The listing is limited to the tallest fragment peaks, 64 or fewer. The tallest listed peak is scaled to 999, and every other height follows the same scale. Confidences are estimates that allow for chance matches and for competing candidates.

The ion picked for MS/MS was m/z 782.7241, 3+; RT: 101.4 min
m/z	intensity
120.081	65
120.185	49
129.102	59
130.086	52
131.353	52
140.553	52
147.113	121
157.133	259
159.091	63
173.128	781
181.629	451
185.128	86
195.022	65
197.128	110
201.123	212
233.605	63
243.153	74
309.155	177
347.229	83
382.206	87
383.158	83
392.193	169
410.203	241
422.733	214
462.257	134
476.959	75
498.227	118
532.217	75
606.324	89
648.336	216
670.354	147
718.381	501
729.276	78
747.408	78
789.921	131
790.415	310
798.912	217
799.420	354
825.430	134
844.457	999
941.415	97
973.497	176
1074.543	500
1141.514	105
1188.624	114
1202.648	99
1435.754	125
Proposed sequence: SIGGSGFGSPPNTLTEPVWDTVK
How sure: 0.90
Calculated monoisotopic mass: 2345.1539 Da
Matched intensity: 60%
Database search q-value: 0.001
Precursor neutral mass: 2345.150 Da
Order taken from the database: S1-I2, G3-S9, P10-L14, T21-V22
Assignments:
mz,ion
120.081,imm(F)
129.102,y1-18
130.086,y1-17
147.113,y1
159.091,imm(W)
173.128,a2
197.128,int PV
201.123,b2
309.155,int PPN
347.229,y3
410.203,int PPNT
422.733,y7(2+)
462.257,y4
648.336,y5
747.408,y6
789.921,y14-18(2+)
798.912,y14(2+)
799.420,y14(2+) 13C
844.457,y7
973.497,y8
1074.543,y9
1141.514,b13-18

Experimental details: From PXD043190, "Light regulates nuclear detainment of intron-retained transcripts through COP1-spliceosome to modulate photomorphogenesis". organism=Arabidopsis thaliana. Experimental condition: genotype: DCS2 overexpression (YFP tag); treatment: immunoprecipitation bait DCS2 (YFP tag). Proteins were cut into peptides with trypsin. Data were collected with HCD fragmentation on Orbitrap Fusion.